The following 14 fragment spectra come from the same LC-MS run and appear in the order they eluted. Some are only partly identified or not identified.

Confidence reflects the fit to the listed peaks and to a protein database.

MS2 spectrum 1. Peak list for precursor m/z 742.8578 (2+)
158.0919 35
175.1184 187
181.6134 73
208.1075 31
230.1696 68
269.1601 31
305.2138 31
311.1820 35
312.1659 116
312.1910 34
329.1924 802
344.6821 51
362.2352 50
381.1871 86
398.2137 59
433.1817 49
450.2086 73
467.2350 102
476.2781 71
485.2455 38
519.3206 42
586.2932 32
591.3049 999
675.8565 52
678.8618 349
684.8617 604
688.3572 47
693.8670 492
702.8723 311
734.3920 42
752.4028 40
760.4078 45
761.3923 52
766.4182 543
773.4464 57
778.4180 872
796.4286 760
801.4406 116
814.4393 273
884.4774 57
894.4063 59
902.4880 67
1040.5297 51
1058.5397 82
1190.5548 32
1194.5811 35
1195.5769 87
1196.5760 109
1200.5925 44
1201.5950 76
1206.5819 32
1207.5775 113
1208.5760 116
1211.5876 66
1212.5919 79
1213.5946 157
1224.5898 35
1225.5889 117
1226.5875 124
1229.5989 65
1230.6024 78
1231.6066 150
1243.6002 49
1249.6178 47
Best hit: (tmtpro)-GNDPLTSS(ph)PGR (confident)
Marked peaks: 158.09 is y1-NH3, 175.12 is y1, 305.21 is whole tag, 311.18 is y3-H2O, 312.17 is y3-NH3, 312.19 is int PLT, 329.19 is y3, 362.24 is b1, 398.21 is y4-H3PO4, 476.28 is b2, 485.25 is y5-H3PO4, 586.29 is y6-H3PO4, 591.30 is b3, 688.36 is b4, 693.87 is parent-H3PO4++, 773.45 is a5, 796.43 is y8-H3PO4, 801.44 is b5, 884.48 is b6-H2O, 894.41 is y8, 902.49 is b6, 1058.54 is b8-H3PO4

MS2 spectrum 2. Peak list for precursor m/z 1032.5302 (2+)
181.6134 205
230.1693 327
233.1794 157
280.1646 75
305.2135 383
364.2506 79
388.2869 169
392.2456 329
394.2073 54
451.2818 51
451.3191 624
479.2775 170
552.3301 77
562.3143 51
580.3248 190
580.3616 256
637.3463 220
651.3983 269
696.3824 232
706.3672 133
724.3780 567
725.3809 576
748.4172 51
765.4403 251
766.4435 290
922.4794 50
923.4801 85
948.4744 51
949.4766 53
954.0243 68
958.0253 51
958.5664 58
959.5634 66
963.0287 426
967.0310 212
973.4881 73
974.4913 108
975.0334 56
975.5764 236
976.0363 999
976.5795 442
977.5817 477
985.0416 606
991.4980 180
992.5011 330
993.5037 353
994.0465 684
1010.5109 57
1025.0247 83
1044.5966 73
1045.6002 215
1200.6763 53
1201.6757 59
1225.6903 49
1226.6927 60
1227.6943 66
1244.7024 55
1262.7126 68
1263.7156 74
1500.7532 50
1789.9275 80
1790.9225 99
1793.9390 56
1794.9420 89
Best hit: (tmtpro)-SSTGSPTS(ph)PLNAEK(tmtpro) (confident)
Marked peaks: 305.21 is whole tag, 364.25 is a1, 392.25 is b1, 451.28 is a2, 451.32 is y1, 479.28 is b2, 552.33 is a3, 562.31 is b3-H2O, 580.32 is b3, 580.36 is y2, 637.35 is b4, 651.40 is y3, 696.38 is a5, 706.37 is b5-H2O, 724.38 is b5, 748.42 is y4-NH3, 765.44 is y4, 922.48 is b7, 975.58 is y6, 991.50 is b8-H3PO4, 1044.60 is y7-H3PO4

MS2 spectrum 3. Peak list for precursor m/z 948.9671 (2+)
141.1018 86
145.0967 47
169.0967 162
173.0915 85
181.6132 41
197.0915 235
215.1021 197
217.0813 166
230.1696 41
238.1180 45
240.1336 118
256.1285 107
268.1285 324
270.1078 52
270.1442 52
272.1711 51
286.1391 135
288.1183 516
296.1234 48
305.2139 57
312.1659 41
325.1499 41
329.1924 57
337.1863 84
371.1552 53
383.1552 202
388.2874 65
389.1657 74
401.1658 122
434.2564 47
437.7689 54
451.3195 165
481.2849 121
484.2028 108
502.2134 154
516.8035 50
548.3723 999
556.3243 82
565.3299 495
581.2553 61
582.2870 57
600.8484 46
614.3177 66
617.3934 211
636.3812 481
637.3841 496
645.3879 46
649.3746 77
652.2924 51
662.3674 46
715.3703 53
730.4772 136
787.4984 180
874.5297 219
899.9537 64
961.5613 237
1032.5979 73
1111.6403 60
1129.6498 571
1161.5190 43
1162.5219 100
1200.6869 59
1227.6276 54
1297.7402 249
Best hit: (ac)-ATADTPAPASSGLS(ph)PK(tmtpro) (confident)
Marked peaks: 141.10 is int PA-CO, 145.10 is int TA-CO, 169.10 is int PA, 173.09 is int TA, 197.09 is b2-H2O, 215.10 is b2, 217.08 is int DT, 238.12 is int PAS-H2O, 240.13 is int APA, 256.13 is int PAS, 268.13 is b3-H2O, 270.11 is int TAD-H2O, 270.14 is int TPA, 286.14 is b3, 288.12 is int TAD, 305.21 is whole tag, 337.19 is int PAPA, 383.16 is b4-H2O, 389.17 is int TADT, 401.17 is b4, 451.32 is y1, 484.20 is b5-H2O, 502.21 is b5, 516.80 is y8-H3PO4++, 548.37 is y2, 565.33 is y9-H3PO4++, 581.26 is b6-H2O, 600.85 is y10-H3PO4++, 614.32 is y9++, 617.39 is y3-H3PO4, 649.37 is y11-H3PO4++, 652.29 is b7-H2O, 715.37 is y3, 730.48 is y4-H3PO4, 787.50 is y5-H3PO4, 874.53 is y6-H3PO4, 961.56 is y7-H3PO4, 1032.60 is y8-H3PO4, 1129.65 is y9-H3PO4, 1200.69 is y10-H3PO4, 1227.63 is y9, 1297.74 is y11-H3PO4

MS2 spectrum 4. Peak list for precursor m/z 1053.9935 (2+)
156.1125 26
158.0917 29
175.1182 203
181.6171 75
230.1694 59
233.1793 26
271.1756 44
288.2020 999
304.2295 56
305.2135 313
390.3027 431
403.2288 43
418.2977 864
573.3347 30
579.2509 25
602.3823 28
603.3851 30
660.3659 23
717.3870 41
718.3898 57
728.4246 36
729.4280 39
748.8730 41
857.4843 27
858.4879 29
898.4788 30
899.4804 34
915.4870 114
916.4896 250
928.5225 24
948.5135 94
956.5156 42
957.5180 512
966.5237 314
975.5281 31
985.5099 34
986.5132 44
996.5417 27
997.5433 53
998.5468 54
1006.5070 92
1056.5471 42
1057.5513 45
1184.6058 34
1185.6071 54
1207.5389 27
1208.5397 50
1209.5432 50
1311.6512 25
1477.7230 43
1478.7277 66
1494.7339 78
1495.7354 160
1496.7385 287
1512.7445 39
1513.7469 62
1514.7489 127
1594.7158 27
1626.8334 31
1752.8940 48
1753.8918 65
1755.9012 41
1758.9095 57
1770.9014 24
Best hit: (tmtpro)-LPSGS(ph)GAAS(ph)PTGSAVDIR (fairly confident)
Marked peaks: 158.09 is y1-NH3, 175.12 is y1, 271.18 is y2-NH3, 288.20 is y2, 305.21 is whole tag, 390.30 is a1, 403.23 is y3, 418.30 is b1, 573.33 is y5, 602.38 is b3, 660.37 is y6, 717.39 is y7, 728.42 is b5-H3PO4, 915.49 is y9, 1207.54 is y12-NH3

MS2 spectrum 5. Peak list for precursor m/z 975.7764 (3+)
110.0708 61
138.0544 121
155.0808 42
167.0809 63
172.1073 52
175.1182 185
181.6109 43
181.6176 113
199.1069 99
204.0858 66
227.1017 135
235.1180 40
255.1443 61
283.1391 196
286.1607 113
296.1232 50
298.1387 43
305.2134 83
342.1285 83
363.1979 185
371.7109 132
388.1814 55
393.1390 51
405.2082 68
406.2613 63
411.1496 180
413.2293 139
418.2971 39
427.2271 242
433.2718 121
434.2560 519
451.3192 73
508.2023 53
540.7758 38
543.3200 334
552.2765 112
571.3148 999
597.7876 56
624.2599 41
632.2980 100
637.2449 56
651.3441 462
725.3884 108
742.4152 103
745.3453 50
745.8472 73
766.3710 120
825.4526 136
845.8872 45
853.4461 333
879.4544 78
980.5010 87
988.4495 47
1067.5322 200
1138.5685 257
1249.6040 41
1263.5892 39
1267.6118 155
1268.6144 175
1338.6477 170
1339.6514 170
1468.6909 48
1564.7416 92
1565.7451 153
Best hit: (tmtpro)-EHPGQPEDS(ph)PEAEASTLDVFTER (confident)
Marked peaks: 110.07 is imm. H, 155.08 is int PG, 175.12 is y1, 199.11 is int PE-CO, 227.10 is int PE, 235.12 is int HP, 283.14 is int PGQ, 286.16 is b2++, 298.14 is int PEA, 305.21 is whole tag, 342.13 is int PED, 363.20 is b4++, 388.18 is y3-NH3, 405.21 is y3, 406.26 is a1, 427.23 is b5++, 434.26 is b1, 543.32 is a2, 552.28 is y4, 571.31 is b2, 597.79 is b8++, 624.26 is int PGQPED, 632.30 is b9-H3PO4++, 651.34 is y5, 725.39 is b4, 745.35 is b11-H3PO4++, 745.85 is b11-H3PO4++ iso1, 766.37 is y6, 825.45 is a5, 853.45 is b5, 879.45 is y7, 980.50 is y8, 1067.53 is y9, 1138.57 is y10, 1249.60 is y11-H2O, 1263.59 is b9-H3PO4, 1267.61 is y11, 1268.61 is y11 iso1, 1338.65 is y12, 1339.65 is y12 iso1, 1564.74 is y14, 1565.75 is y14 iso1

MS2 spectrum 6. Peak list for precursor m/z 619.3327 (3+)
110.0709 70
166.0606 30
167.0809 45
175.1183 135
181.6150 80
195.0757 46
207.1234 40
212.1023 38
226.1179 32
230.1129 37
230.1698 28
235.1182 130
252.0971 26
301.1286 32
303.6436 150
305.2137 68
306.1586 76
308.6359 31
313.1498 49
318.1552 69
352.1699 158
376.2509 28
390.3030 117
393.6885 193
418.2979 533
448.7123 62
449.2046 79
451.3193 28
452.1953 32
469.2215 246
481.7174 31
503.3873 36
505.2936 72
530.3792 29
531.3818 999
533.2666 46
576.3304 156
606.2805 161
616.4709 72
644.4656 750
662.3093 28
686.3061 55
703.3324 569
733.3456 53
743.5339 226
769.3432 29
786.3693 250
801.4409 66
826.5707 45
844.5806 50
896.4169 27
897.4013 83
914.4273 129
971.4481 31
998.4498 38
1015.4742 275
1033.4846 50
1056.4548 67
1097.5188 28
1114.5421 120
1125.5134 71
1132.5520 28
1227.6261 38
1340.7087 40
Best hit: (tmtpro)-ILIVTQT(ph)PHYMR (confident)
Marked peaks: 110.07 is imm. H, 175.12 is y1, 207.12 is int PH-CO, 212.10 is int TQ-H2O, 230.11 is int TQ, 235.12 is int PH, 301.13 is int HY, 303.64 is y4++, 305.21 is whole tag, 306.16 is y2, 352.17 is y5++, 390.30 is a1, 393.69 is y6-H3PO4++, 418.30 is b1, 452.20 is y3-NH3, 469.22 is y3, 503.39 is a2, 531.38 is b2, 606.28 is y4, 616.47 is a3, 644.47 is b3, 686.31 is y5-NH3, 703.33 is y5, 743.53 is b4, 786.37 is y6-H3PO4, 826.57 is b5-H2O, 844.58 is b5, 914.43 is y7-H3PO4, 1015.47 is y8-H3PO4, 1114.54 is y9-H3PO4, 1227.63 is y10-H3PO4, 1340.71 is y11-H3PO4

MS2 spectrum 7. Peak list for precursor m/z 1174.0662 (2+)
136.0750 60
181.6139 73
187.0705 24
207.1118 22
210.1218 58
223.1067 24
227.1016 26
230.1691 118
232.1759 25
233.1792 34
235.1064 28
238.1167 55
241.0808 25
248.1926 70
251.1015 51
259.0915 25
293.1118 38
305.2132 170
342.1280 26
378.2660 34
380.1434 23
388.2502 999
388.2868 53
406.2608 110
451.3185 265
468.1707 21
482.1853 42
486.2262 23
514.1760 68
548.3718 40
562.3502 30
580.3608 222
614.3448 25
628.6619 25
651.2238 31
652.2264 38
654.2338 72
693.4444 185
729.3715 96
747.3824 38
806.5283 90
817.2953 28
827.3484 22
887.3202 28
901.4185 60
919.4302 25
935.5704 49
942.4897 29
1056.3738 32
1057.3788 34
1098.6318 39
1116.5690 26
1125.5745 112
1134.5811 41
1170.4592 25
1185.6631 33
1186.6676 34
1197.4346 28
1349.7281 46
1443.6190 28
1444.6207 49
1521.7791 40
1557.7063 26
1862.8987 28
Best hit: (tmtpro)-T(ph)PEDGDYSYEIIEK(tmtpro) (confident)
Marked peaks: 136.08 is imm. Y, 305.21 is whole tag, 342.13 is int PED, 380.14 is int SYE, 451.32 is y1, 486.23 is b1, 514.18 is int PEDGD, 562.35 is y2-H2O, 580.36 is y2, 614.34 is b3-H3PO4, 693.44 is y3, 729.37 is b4-H3PO4, 806.53 is y4, 827.35 is b4, 901.42 is b6-H3PO4, 935.57 is y5, 1098.63 is y6, 1185.66 is y7, 1186.67 is y7 iso1, 1443.62 is b10-H3PO4, 1444.62 is b10-H3PO4 iso1

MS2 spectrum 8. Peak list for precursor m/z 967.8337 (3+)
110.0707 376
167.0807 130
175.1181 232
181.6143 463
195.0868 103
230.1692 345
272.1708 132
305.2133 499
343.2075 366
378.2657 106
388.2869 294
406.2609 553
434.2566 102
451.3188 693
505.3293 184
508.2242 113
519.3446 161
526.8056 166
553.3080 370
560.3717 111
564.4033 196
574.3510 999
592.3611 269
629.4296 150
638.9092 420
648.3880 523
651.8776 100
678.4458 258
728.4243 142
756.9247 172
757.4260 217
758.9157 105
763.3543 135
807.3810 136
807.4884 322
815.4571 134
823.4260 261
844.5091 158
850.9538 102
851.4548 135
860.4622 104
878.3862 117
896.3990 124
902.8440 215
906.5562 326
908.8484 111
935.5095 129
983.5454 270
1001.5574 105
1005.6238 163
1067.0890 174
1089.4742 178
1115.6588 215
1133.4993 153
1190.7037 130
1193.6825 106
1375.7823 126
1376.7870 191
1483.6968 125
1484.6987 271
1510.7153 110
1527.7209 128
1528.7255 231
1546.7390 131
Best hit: (tmtpro)-TVSPGS(ph)VS(ph)PIHGQGQVVENLK(tmtpro) (tentative); alternatively (tmtpro)-TVS(ph)PGSVS(ph)PIHGQGQVVENLK(tmtpro) (tentative)
Localization is not certain.
Marked peaks, taking the likeliest candidate: 110.07 is imm. H, 305.21 is whole tag, 378.27 is a1, 406.26 is b1, 451.32 is y1, 505.33 is b2, 564.40 is y2, 574.35 is b3-H2O, 592.36 is b3, 678.45 is y3, 728.42 is b5-H2O, 756.92 is y11++, 757.43 is y11++ iso1, 807.49 is y4, 815.46 is b6-H3PO4, 906.56 is y5, 1005.62 is y6, 1190.70 is y8, 1375.78 is y10, 1376.79 is y10 iso1

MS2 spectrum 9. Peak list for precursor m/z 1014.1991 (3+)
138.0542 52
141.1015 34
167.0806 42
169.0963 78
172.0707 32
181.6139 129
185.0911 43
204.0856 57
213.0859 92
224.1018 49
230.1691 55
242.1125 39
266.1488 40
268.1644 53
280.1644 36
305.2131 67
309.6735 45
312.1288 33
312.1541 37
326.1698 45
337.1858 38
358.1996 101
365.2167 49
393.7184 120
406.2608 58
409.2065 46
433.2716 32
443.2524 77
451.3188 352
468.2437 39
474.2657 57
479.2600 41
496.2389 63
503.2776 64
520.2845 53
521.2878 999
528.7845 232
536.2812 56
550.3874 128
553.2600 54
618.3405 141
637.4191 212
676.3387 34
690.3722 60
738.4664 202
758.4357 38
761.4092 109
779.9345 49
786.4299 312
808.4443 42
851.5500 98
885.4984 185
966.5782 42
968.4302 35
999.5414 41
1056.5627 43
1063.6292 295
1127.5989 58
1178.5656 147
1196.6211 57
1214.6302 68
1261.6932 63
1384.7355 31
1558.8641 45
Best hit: (tmtpro)-TDPPAVNGASLGPSIS(ph)EPDLTSVK(tmtpro) (leaning); alternatively (tmtpro)-TDPPAVNGASLGPS(ph)ISEPDLTSVK(tmtpro) (doubtful)
Localization is not certain.
Marked peaks, taking the likeliest candidate: 141.10 is int PA-CO, 167.08 is int PS-H2O, 169.10 is int PA, 172.07 is int NG, 185.09 is int PS, 213.09 is int DP, 224.10 is int GPS-H2O, 242.11 is int GPS, 266.15 is int PPA, 268.16 is int PAV, 305.21 is whole tag, 326.17 is int PDL, 365.22 is int PPAV, 406.26 is b1, 451.32 is y1, 479.26 is int PPAVN, 503.28 is b2-H2O, 521.29 is b2, 536.28 is int PPAVNG, 550.39 is y2, 618.34 is b3, 637.42 is y3, 738.47 is y4, 758.44 is a5, 779.93 is y12-H3PO4++, 786.43 is b5, 808.44 is y13-H3PO4++, 851.55 is y5, 885.50 is b6, 966.58 is y6, 999.54 is b7, 1056.56 is b8, 1063.63 is y7, 1127.60 is b9, 1196.62 is b10-H2O, 1214.63 is b10, 1261.69 is y9-H3PO4, 1384.74 is b12, 1558.86 is y12-H3PO4

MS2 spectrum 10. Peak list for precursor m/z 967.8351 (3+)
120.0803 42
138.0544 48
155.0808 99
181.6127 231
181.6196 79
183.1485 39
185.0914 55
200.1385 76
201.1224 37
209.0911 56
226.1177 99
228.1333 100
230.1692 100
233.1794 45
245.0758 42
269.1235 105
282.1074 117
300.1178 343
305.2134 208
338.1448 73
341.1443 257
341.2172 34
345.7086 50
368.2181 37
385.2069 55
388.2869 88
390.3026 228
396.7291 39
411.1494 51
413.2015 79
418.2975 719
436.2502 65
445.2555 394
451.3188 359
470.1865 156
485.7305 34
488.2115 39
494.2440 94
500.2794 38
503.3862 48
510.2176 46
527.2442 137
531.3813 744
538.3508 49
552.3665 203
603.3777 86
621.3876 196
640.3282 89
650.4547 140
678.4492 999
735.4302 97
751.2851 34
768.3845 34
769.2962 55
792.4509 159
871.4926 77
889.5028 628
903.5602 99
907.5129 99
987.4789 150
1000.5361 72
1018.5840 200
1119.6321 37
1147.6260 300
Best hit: (tmtpro)-IIFPQDEPSDLNLQPGNS(ph)TK(tmtpro) (confident)
Marked peaks: 120.08 is imm. F, 155.08 is int PG, 185.09 is int PS, 200.14 is int LN-CO, 226.12 is int PQ, 228.13 is int LN, 245.08 is int DE, 269.12 is int PGN, 282.11 is int PSD-H2O, 300.12 is int PSD, 305.21 is whole tag, 341.14 is int PQD, 341.22 is int LNL, 368.22 is y4-H3PO4++, 390.30 is a1, 396.73 is y5-H3PO4++, 413.20 is int PSDL, 418.30 is b1, 445.26 is y6-H3PO4++, 451.32 is y1, 470.19 is int PQDE, 485.73 is y6-NH3++, 488.21 is int FPQD, 494.24 is y6++, 503.39 is a2, 527.24 is int PSDLN, 531.38 is b2, 552.37 is y2, 621.39 is y3-H3PO4, 640.33 is int PSDLNL, 650.45 is a3, 678.45 is b3, 735.43 is y4-H3PO4, 792.45 is y5-H3PO4, 889.50 is y6-H3PO4, 903.56 is b5, 987.48 is y6, 1018.58 is b6, 1119.63 is a7, 1147.63 is b7

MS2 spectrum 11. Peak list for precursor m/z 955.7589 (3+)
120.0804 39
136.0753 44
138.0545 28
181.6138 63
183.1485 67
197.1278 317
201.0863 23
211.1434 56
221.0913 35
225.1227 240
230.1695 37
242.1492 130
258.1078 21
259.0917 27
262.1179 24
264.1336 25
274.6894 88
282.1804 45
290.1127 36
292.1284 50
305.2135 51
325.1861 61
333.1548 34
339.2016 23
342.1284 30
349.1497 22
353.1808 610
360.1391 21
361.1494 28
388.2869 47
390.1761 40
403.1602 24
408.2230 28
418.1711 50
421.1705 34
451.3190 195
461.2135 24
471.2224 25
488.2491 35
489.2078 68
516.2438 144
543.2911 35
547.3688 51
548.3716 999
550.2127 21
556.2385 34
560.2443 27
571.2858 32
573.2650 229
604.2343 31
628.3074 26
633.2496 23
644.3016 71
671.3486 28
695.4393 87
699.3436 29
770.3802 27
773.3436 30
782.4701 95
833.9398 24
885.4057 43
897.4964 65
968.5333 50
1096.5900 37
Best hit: (ac)-S(ph)LQYGAEETPLAGS(ph)YGAADSFPK(tmtpro) (leaning); alternatively (ac)-S(ph)LQYGAEET(ph)PLAGSYGAADSFPK(tmtpro) (doubtful)
Localization is not certain.
Marked peaks, taking the likeliest candidate: 120.08 is imm. F, 136.08 is imm. Y, 183.15 is int PL-CO, 201.09 is int AE, 211.14 is int PL, 221.09 is int YG, 225.12 is b2-H3PO4, 242.15 is int LQ, 258.11 is int GAE, 259.09 is int EE, 264.13 is int QY-CO, 274.69 is y2++, 282.18 is int PLA, 292.13 is int QY, 305.21 is whole tag, 339.20 is int PLAG, 342.13 is int EET-H2O, 349.15 is int QYG, 353.18 is b3-H3PO4, 360.14 is int EET, 421.17 is int YGAE, 451.32 is y1, 516.24 is b4-H3PO4, 548.37 is y2, 573.27 is b5-H3PO4, 644.30 is b6-H3PO4, 695.44 is y3, 773.34 is b7-H3PO4, 782.47 is y4, 833.94 is y14-H3PO4++, 897.50 is y5, 968.53 is y6, 1096.59 is y8

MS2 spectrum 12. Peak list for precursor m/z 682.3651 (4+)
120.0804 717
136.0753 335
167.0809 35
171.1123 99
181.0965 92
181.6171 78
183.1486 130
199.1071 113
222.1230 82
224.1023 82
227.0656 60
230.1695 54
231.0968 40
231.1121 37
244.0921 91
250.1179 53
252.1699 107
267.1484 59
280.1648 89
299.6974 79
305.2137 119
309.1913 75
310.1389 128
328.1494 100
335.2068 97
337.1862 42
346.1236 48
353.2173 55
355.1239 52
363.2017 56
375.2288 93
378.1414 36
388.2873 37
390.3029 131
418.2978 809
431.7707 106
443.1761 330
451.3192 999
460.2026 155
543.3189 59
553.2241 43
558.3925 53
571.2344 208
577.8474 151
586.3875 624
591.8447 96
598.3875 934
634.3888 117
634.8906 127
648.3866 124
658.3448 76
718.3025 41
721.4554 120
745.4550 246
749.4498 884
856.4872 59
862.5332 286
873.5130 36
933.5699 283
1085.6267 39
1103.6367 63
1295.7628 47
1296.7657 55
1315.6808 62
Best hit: (tmtpro)-LPAYLATS(ph)PIPTEDQFFK(tmtpro) (fairly confident); alternatively (tmtpro)-LPAYLAT(ph)SPIPTEDQFFK(tmtpro) (doubtful)
Localization is not certain.
Marked peaks, taking the likeliest candidate: 120.08 is imm. F, 136.08 is imm. Y, 171.11 is int PT-CO, 181.10 is int PT-H2O, 199.11 is int PT, 231.10 is int TE, 244.09 is int DQ, 299.70 is y2++, 305.21 is whole tag, 310.14 is int PTE-H2O, 328.15 is int PTE, 346.12 is int TED, 378.14 is int S(ph)PI, 390.30 is a1, 418.30 is b1, 443.18 is int PTED, 451.32 is y1, 558.39 is a3, 571.23 is int PTEDQ, 586.39 is b3, 598.39 is y2, 658.34 is y8++, 718.30 is int PTEDQF, 721.46 is a4, 745.46 is y3, 749.45 is b4, 856.49 is y4-NH3, 862.53 is b5, 873.51 is y4, 933.57 is b6, 1103.64 is b8-H3PO4, 1315.68 is y8

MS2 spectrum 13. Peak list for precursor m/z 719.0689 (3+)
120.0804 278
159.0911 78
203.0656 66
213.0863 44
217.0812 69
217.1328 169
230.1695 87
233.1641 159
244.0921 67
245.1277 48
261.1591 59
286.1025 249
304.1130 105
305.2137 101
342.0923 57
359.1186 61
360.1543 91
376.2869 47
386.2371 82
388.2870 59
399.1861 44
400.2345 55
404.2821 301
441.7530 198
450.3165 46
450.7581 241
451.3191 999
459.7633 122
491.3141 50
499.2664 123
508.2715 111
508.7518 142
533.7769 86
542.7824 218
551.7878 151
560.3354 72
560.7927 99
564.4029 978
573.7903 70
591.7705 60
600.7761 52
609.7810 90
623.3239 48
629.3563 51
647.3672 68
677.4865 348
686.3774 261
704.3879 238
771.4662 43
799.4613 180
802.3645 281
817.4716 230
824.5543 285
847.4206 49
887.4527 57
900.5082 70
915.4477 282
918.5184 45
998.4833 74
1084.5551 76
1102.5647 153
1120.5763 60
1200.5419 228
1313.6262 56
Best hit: (tmtpro)-VSS(ph)SGLTDSLFILK(tmtpro) (leaning); alternatively (tmtpro)-VSSS(ph)GLTDSLFILK(tmtpro) (doubtful)
Localization is not certain.
Marked peaks, taking the likeliest candidate: 120.08 is imm. F, 203.07 is int DS, 217.08 is int TD, 233.16 is int LF-CO, 261.16 is int LF, 286.10 is int TDS-H2O, 304.11 is int TDS, 305.21 is whole tag, 376.29 is a1, 404.28 is b1, 451.32 is y1, 491.31 is b2, 560.34 is b3-H3PO4, 564.40 is y2, 647.37 is b4-H3PO4, 677.49 is y3, 704.39 is b5-H3PO4, 802.36 is b5, 817.47 is b6-H3PO4, 824.55 is y4, 887.45 is a6, 915.45 is b6, 918.52 is b7-H3PO4, 998.48 is b7-H2O, 1120.58 is b9-H3PO4, 1200.54 is b9-H2O, 1313.63 is b10-H2O

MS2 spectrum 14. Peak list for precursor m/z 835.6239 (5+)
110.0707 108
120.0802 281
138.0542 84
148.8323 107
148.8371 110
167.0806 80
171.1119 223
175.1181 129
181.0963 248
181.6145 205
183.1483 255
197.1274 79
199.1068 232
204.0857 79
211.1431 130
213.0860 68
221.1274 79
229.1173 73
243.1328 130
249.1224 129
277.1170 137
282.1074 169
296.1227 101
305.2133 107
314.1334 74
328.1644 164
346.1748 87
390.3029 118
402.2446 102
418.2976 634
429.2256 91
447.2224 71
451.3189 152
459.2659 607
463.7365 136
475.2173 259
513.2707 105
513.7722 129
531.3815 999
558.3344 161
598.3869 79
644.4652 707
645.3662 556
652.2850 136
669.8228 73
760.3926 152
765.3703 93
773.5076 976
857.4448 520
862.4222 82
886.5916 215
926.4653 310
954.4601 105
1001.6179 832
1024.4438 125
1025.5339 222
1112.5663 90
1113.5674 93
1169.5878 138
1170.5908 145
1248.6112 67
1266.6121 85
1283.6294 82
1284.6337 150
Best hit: (tmtpro)-LILELDPTFEPIPTHMNALGSQANGSVS(ph)PDSVGGGLR (confident)
Marked peaks: 110.07 is imm. H, 120.08 is imm. F, 171.11 is int LG, 175.12 is y1, 181.10 is int PT-H2O, 183.15 is int PI-CO, 199.11 is int PT, 211.14 is int PI, 213.09 is int DP, 221.13 is int TF-CO, 229.12 is int LD, 243.13 is int LE, 249.12 is int TF, 277.12 is int FE, 296.12 is int DPT-H2O, 305.21 is whole tag, 314.13 is int DPT, 328.16 is int PTF-H2O, 346.17 is int PTF, 390.30 is a1, 402.24 is y4, 418.30 is b1, 429.23 is y9++, 459.27 is y5, 463.74 is y10-H3PO4++, 475.22 is int PTFE, 513.27 is y11-H3PO4++, 513.77 is y11-H3PO4++ iso1, 531.38 is b2, 558.33 is y6, 644.47 is b3, 645.37 is y7, 652.29 is int PTHMNA, 760.39 is y8, 773.51 is b4, 857.44 is y9, 886.59 is b5, 926.47 is y10-H3PO4, 1001.62 is b6, 1024.44 is y10, 1025.53 is y11-H3PO4, 1112.57 is y12-H3PO4, 1113.57 is y12-H3PO4 iso1, 1169.59 is y13-H3PO4, 1170.59 is y13-H3PO4 iso1, 1283.63 is y14-H3PO4

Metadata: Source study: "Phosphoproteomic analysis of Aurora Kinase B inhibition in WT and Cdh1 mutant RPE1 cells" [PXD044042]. The biological source of the sample is Homo sapiens. The study asks how inhibition of Aurora kinase B with barasertib changes protein phosphorylation in wild-type and Cdh1 mutant RPE1 cells. Conditions were multiplexed with TMT16 labelling, and phosphopeptides were enriched and analysed; both runs hold the pooled labelled mix. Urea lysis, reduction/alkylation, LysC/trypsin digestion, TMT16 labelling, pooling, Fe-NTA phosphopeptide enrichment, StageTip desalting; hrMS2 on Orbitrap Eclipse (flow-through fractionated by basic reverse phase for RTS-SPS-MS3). The sample: strain: RPE1; material: cells; tmt mix: wild type and Cdh1 mutant, barasertib and untreated. Proteolysis: trypsin. Acquisition details: instrument Orbitrap Eclipse, fragmentation HCD.